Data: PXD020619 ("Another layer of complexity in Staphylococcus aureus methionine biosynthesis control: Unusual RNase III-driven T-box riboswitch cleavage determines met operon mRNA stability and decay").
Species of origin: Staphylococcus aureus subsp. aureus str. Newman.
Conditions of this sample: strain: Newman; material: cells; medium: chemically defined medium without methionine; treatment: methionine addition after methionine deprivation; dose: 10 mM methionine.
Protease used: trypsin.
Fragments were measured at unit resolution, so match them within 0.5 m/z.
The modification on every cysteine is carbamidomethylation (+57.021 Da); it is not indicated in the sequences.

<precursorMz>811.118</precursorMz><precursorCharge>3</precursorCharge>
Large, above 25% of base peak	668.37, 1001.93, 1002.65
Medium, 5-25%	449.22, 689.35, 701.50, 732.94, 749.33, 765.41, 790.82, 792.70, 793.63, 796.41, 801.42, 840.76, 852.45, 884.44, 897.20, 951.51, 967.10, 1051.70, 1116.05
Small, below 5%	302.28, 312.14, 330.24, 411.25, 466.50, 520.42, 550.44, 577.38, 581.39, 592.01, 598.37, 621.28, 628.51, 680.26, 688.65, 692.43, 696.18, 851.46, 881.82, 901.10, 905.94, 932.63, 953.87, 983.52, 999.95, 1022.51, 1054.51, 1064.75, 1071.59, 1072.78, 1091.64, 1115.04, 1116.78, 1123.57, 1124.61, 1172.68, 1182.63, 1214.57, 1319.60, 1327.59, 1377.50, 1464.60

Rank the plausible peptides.
1. EAEVPIIVAVNK(+8)IDK(+8)PTSNPDR(+10): near certain

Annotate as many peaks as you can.
a_3 = 302.28; b_3-H2O = 312.14; b_3 = 330.24; b_4-H2O = 411.25; y_5 = 598.37; y_18^3+ = 668.37; y_19^3+ = 701.50; y_7 = 796.41; y_15^2+ = 840.76; b_8 = 851.46; y_16^2+ = 897.20; y_8 = 932.63; y_18^2+ = 1001.93; y_19^2+ = 1051.70; y_20^2+ = 1116.05

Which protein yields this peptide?
Translation initiation factor IF-2 (infB, A6QGG8), residues 306 to 327.

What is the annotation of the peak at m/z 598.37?
That's y_5 at m/z 598.37, in other words the last 5 residues (SNPDR), charge 1+.